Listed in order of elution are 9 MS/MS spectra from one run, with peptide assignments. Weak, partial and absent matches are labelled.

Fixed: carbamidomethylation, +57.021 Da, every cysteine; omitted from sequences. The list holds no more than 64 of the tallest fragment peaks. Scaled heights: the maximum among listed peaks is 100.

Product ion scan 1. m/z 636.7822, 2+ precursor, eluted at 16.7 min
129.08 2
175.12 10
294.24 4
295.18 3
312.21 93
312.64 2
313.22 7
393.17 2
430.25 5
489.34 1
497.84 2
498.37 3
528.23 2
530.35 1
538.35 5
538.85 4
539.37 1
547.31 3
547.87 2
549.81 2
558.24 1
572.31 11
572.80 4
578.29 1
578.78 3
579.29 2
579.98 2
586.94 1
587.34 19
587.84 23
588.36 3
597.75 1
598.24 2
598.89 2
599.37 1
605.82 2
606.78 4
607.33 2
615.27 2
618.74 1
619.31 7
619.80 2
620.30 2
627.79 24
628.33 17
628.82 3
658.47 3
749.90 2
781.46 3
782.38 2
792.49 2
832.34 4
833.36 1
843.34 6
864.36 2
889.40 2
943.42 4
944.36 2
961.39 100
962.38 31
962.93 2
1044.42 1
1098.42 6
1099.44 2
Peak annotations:
175.12,y(1)
294.24,y(2)-H2O
312.21,y(2)
430.25,b(4)
572.31,y(10)²⁺
615.27,y(5)
627.79,precursor-H2O²⁺
843.34,y(7)
943.42,b(9)-H2O
961.39,b(9)
962.38,b(9) M+1
1098.42,b(10)
1099.44,b(10) M+1
What it could be:
* EGSRPMMGDHR: 0.99
Chemical formula: C49H81N19O17S2
Calculated monoisotopic mass: 1271.5499 Da
Share of listed intensity explained: 63%
Species: Homo sapiens
Order not shown by the fragments: G2-R4, P5-M6, M7-D9

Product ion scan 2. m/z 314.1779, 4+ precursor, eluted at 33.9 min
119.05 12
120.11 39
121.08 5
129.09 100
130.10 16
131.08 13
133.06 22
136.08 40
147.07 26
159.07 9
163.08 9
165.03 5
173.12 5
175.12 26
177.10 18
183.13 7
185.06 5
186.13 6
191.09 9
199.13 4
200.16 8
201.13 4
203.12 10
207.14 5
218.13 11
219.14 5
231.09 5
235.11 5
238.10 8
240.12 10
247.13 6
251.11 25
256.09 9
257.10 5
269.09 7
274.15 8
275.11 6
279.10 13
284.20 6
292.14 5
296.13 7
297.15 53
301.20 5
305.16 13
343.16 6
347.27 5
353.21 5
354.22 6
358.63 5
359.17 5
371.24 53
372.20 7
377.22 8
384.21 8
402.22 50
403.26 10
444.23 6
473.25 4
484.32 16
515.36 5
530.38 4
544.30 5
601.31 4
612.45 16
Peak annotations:
120.11,Imm-F
129.09,y(1)-H2O
136.08,Imm-Y
147.07,y(1)
218.13,y(2)
274.15,b(2)-H2O
292.14,b(2)
301.20,y(6)²⁺
305.16,y(3)
384.21,y(4)-H2O
402.22,y(4)
403.26,y(4) M+1
530.38,y(5)
601.31,y(6)
What it could be:
* YKVFDAKPSAK: 0.99
Chemical formula: C59H92N14O16
Calculated monoisotopic mass: 1252.6816 Da
Share of listed intensity explained: 38%
Species: Homo sapiens
Order not shown by the fragments: Y1-K2, V3-D5

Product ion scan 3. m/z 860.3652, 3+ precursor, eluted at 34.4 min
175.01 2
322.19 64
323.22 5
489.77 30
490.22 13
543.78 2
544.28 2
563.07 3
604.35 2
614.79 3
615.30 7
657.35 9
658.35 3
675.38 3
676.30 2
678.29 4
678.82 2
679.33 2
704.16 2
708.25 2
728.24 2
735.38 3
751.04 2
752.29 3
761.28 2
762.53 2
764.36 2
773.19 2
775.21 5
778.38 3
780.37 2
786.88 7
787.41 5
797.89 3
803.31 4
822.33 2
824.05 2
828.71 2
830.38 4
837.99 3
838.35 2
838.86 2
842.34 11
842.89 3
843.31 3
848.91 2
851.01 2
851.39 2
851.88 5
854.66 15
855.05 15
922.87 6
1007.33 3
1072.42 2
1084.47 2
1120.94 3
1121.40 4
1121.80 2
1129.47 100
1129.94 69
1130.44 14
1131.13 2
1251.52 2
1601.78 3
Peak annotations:
322.19,y(2)
489.77,y(9)²⁺
735.38,y(7)
786.88,y(14)²⁺
842.34,y(15)-H2O²⁺
854.66,precursor-H2O³⁺
922.87,b(15)²⁺
1007.33,b(8)
1129.47,b(20)²⁺
1601.78,b(13)
What it could be:
* NSCNQCNEPRPEDSRPSGGDFR: 0.90
Chemical formula: C100H155N37O40S2
Calculated monoisotopic mass: 2578.0673 Da
Share of listed intensity explained: 49%
Species: Homo sapiens
Order not shown by the fragments: N1-E8, P9-D13, S14-R15, P16-D20, F21-R22

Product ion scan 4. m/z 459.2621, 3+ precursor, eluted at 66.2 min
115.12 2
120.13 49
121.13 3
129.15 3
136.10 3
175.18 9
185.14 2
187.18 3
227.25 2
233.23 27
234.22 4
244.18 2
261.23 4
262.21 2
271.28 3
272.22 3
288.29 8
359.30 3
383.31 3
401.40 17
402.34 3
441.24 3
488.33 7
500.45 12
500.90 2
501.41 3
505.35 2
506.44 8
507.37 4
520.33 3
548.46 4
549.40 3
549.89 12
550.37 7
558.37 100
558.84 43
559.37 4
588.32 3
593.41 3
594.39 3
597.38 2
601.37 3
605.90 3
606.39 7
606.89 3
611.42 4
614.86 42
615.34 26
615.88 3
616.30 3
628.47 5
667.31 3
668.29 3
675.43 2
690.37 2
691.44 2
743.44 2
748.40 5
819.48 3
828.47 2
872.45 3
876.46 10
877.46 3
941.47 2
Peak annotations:
120.13,Imm-F
175.18,y(1)
233.23,a(2)
261.23,b(2)
271.28,y(2)-NH3
288.29,y(2)
383.31,y(3)-H2O
401.40,y(3)
402.34,y(3) M+1
488.33,b(8)²⁺
500.45,y(4)
558.37,y(9)²⁺
601.37,b(10)²⁺
614.86,y(10)²⁺
628.47,y(5)
743.44,y(6)
748.40,b(6)
872.45,y(7)
876.46,b(7)
877.46,b(7) M+1
What it could be:
* FLSREDQVILR: 0.99
Chemical formula: C61H102N18O18
Calculated monoisotopic mass: 1374.7619 Da
Share of listed intensity explained: 60%
Species: Homo sapiens
Order not shown by the fragments: S3-R4

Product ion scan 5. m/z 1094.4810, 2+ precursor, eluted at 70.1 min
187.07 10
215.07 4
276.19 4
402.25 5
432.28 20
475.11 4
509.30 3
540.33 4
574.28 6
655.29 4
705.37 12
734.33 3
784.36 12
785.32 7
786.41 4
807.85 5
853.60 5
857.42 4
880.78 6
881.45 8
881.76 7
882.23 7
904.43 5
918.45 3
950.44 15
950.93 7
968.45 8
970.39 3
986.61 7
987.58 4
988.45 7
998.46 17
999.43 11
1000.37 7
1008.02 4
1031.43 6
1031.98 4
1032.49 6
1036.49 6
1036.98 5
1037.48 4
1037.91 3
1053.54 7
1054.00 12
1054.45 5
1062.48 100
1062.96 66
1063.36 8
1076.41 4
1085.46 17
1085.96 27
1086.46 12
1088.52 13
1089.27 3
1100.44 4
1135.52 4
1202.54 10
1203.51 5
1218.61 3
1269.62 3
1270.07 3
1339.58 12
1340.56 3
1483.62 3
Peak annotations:
432.28,y(4)
475.11,b(3)
574.28,b(4)
705.37,y(7)
734.33,y(14)²⁺
807.85,y(15)²⁺
857.42,y(16)²⁺
950.44,y(17)²⁺
968.45,b(7)-H2O
1008.02,y(18)²⁺
1031.43,y(10)
1085.46,precursor-H2O²⁺
1088.52,y(11)
1100.44,b(8)
1202.54,y(12)
1203.51,y(12) M+1
1339.58,y(13)
1483.62,b(12)
What it could be:
* (ac)-MDWVM(ox)KHNGPNDASDGTVR: 0.99
Chemical formula: C90H138N28O32S2
Calculated monoisotopic mass: 2186.9473 Da
Share of listed intensity explained: 25%
Species: Homo sapiens
Order not shown by the fragments: P10-D12, A13-D15, G16-R19

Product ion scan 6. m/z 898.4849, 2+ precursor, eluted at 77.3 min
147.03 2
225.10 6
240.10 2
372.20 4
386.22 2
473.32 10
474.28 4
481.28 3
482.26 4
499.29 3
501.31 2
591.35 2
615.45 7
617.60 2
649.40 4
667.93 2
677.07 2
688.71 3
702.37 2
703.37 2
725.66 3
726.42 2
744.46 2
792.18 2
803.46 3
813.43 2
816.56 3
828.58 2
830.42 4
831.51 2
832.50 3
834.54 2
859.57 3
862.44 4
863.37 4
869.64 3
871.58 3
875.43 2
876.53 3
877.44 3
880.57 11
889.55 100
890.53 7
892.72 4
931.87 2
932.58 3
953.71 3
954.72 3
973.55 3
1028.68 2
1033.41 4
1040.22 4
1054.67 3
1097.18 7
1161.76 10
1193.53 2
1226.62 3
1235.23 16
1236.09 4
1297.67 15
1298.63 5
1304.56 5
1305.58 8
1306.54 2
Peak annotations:
147.03,y(1)
240.10,b(2)-NH3
386.22,b(3)
481.28,b(4)-H2O
482.26,b(4)-NH3
499.29,b(4)
591.35,y(6)
649.40,y(12)²⁺
803.46,y(8)
813.43,b(7)-NH3
830.42,b(7)
831.51,b(7) M+1
834.54,y(15)²⁺
889.55,precursor-H2O²⁺
1297.67,y(12)
1298.63,y(12) M+1
What it could be:
* QKEIPFSYLVGDSGKK: 0.90
Chemical formula: C82H130N20O25
Calculated monoisotopic mass: 1794.9516 Da
Share of listed intensity explained: 44%
Species: Homo sapiens
Order not shown by the fragments: K2-E3, P5-S7, L9-V10, G11-K15

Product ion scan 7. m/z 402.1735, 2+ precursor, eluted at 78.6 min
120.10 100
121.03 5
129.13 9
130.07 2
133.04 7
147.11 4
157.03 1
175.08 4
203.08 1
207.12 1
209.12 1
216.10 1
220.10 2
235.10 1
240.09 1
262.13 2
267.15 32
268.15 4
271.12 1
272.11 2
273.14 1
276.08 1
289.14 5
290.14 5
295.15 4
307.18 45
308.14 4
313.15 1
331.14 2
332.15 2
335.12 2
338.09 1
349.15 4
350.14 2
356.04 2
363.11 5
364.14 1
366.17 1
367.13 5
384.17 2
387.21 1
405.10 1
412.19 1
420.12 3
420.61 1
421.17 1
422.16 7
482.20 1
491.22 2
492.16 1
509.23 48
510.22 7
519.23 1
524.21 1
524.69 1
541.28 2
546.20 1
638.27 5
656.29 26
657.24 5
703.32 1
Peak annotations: nothing assigned
What it could be: no confident match

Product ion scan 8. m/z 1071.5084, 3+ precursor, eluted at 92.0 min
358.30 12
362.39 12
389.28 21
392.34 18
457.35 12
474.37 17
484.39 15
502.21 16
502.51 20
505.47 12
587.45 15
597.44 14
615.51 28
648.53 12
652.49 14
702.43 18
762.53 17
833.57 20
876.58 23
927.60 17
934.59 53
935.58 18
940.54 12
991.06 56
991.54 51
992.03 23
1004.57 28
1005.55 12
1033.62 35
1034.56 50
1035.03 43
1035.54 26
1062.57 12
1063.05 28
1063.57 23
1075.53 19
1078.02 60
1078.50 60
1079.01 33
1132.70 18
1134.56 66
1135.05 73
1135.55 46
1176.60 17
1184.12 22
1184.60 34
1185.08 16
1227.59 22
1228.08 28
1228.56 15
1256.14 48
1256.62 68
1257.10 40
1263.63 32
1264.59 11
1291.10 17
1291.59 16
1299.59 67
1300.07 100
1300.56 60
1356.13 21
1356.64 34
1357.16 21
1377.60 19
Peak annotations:
362.39,y(3)
389.28,b(4)
484.39,b(5)-H2O
502.21,b(5)
597.44,b(6)-H2O
615.51,b(6)
648.53,y(6)
702.43,b(7)
762.53,y(7)
833.57,y(8)
927.60,b(10)-H2O
934.59,y(9)
935.58,y(9) M+1
991.06,y(19)²⁺
1033.62,y(10)
1034.56,y(20)²⁺
1078.02,y(21)²⁺
1132.70,y(11)
1134.56,y(22)²⁺
1184.12,y(23)²⁺
1228.08,y(24)²⁺
1256.14,y(25)²⁺
1263.63,y(12)
1264.59,y(12) M+1
1300.07,y(26)²⁺
1356.64,y(27)²⁺
What it could be:
* GSDELLSGSVLSSPNSNMSSMVVTANGNDSKK: 0.99
Chemical formula: C129H218N38O53S2
Calculated monoisotopic mass: 3211.4973 Da
Share of listed intensity explained: 43%
Species: Homo sapiens
Order not shown by the fragments: G1-E4, P14-S20, G27-D29, S30-K32

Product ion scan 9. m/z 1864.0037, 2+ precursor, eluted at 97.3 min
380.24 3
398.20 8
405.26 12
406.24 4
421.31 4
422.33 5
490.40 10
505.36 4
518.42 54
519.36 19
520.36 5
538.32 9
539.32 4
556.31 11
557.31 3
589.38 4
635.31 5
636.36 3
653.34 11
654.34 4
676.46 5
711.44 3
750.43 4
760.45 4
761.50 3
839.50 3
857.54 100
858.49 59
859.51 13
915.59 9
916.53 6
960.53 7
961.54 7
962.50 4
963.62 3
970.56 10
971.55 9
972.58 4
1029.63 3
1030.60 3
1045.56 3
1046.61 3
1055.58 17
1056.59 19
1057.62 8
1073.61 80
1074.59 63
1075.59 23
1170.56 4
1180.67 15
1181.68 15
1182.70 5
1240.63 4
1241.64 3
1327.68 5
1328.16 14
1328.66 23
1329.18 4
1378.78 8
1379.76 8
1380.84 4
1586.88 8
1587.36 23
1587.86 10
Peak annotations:
505.36,y(5)
538.32,b(6)-H2O
556.31,b(6)
557.31,b(6) M+1
635.31,b(7)-H2O
653.34,b(7)
654.34,b(7) M+1
750.43,b(8)
760.45,y(8)
839.50,y(9)-H2O
857.54,y(9)
858.49,y(9) M+1
960.53,b(10)
970.56,y(10)
1045.56,a(11)
1055.58,b(11)-H2O
1056.59,b(11)-NH3
1057.62,b(11)-NH3 M+1
1073.61,b(11)
1074.59,b(11) M+1
1170.56,b(12)
1180.67,y(12)
1328.16,y(29)²⁺
1378.78,y(14)
1379.76,y(14) M+1
1586.88,y(17)-NH3
What it could be:
* ASPATQPPPLLPPSATGPDATVGGPAPTPLLPPSATASVK: 0.90
Chemical formula: C168H272N42O53
Calculated monoisotopic mass: 3725.9880 Da
Share of listed intensity explained: 60%
Species: Homo sapiens
Order not shown by the fragments: A1-Q6, P9-L10, P13-A26, P27-T28, P29-L30, P33-A35, T36-K40

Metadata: Sample source (organism): Homo sapiens. The digestion used trypsin. Run on Orbitrap Fusion Lumos, fragmented with HCD. Fragment tolerance: 0.5 m/z.